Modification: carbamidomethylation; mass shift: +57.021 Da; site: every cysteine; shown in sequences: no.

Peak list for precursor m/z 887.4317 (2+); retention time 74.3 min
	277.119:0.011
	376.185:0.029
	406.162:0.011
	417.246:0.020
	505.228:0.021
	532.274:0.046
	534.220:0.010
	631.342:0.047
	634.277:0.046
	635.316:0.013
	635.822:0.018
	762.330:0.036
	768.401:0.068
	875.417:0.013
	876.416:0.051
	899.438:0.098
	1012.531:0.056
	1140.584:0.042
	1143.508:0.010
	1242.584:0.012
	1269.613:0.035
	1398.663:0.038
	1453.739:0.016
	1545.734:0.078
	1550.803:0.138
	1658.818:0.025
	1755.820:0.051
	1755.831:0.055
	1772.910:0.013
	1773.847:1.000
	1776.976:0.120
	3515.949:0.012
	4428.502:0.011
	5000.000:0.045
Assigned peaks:
  417.246 y3+ +IER
  532.274 y4+ +D
  631.342 y5+ +V
  768.401 y6+ +H
  899.438 y7+ +M
  1012.531 y8+ +L
  1140.584 y9+ +Q
  1269.613 y10+ +E
  635.316 y10++
  1398.663 y11+ +E
  1545.734 y12+ +F
  1658.818 y13+ +L
  376.185 b3+ +DLF
  505.228 b4+ +E
  634.277 b5+ +E
  762.330 b6+ +Q
  875.417 b7+ +L
  1143.508 b9+ +MH
  1242.584 b10+ +V
  1773.847 parent+
  406.162 internal FEE
  534.220 internal FEEQ
  635.822 y10++ M+1
Matches:
* DLFEEQLMHVDIER | 99%
Modifications: none
Calculated monoisotopic mass: 1772.8403 Da
Bond coverage: 11 of 13
Neutral mass: 1772.849 Da

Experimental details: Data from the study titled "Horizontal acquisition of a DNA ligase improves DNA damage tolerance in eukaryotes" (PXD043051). The sample derives from Adineta vaga. Conditions of this sample: material: whole animal soluble protein extract. Digestion enzyme: trypsin. Analysis was carried out on timsTOF Pro.